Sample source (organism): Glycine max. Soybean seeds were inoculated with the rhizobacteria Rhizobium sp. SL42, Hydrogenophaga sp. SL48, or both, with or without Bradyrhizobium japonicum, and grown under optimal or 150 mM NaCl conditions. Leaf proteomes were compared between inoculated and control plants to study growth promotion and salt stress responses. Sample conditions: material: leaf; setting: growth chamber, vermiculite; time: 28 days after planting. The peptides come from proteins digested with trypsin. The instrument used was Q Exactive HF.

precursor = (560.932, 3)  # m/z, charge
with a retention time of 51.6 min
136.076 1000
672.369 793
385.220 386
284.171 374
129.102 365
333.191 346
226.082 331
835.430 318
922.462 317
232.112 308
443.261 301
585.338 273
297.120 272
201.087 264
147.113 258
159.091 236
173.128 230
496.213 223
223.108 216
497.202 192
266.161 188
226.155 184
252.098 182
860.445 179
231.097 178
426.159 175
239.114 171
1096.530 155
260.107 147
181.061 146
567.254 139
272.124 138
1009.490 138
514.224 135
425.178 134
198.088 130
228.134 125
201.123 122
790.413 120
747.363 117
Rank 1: QNAEAASSSYSSITHK, probability 99%
Molecular formula: C69H109N21O28
Backbone bonds with an ion: 10 of 15
Source protein: adenylate kinase (LOC100818830, I1MI09)
Organism: Glycine max
Observed mass: 1679.774 Da
Order not fixed by the main ion series: Q1-A5, S12-I13
What each peak is: y1+ 147.113 | y2+ 284.171 | y3+ 385.220 | y5+ 585.338 | y6+ 672.369 | y7+ 835.430 | y8+ 922.462 | y9+ 1009.490 | y10+ 1096.530 | b5+ 514.224 | y1-H2O+ 129.102 | y2-H2O+ 266.161 | b2-NH3+ 226.082 | b3-NH3+ 297.120 | b4-H2O+ 425.178 | b4-NH3+ 426.159 | b5-H2O+ 496.213 | b5-NH3+ 497.202 | b6-H2O+ 567.254 | SI-CO internal 173.128 | AE internal 201.087 | SI internal 201.123 | TH internal 239.114 | AEA internal 272.124 | imm(Y) 136.076